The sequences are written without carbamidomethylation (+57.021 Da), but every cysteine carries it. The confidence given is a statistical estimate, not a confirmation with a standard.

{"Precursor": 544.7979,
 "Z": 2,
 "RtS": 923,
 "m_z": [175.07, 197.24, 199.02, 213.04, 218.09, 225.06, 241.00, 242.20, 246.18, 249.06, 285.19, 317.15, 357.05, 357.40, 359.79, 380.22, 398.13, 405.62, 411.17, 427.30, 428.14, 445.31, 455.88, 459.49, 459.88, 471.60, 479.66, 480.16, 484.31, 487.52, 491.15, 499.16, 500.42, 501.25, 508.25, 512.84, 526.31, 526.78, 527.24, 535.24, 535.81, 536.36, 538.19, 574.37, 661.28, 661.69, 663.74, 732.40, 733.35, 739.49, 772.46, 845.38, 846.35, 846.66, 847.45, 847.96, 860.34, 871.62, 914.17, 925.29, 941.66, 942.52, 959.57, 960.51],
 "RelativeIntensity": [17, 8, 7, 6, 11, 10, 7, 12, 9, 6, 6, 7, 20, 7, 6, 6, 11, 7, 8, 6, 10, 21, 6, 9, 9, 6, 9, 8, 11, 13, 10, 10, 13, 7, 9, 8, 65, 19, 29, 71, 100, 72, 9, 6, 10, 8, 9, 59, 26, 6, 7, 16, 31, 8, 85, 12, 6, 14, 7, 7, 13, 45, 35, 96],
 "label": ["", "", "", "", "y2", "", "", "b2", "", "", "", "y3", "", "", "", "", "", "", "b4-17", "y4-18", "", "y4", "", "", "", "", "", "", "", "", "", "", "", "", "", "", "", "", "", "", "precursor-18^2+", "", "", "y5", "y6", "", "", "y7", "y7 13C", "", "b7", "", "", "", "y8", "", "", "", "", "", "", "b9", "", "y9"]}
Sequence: KLDASEQVAK
Estimated confidence: 99%
Elemental formula: C46H81N13O17
Theoretical neutral mass: 1087.5873 Da
Error: -5.6 ppm
Intensity explained: 41%
Species: Prymnesium parvum
Neutral mass: 1087.581 Da
Order not shown by the fragments: none

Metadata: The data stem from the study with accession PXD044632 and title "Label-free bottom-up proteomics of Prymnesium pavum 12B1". The origin of the sample is Prymnesium parvum. The sample: strain: 12B1; material: lyophilized cell pellet; extract: tryptic peptides (urea/SDS lysate). The protease here was trypsin. Instrument: Orbitrap Fusion; fragmentation: CID. Fragment tolerance: 0.5 m/z.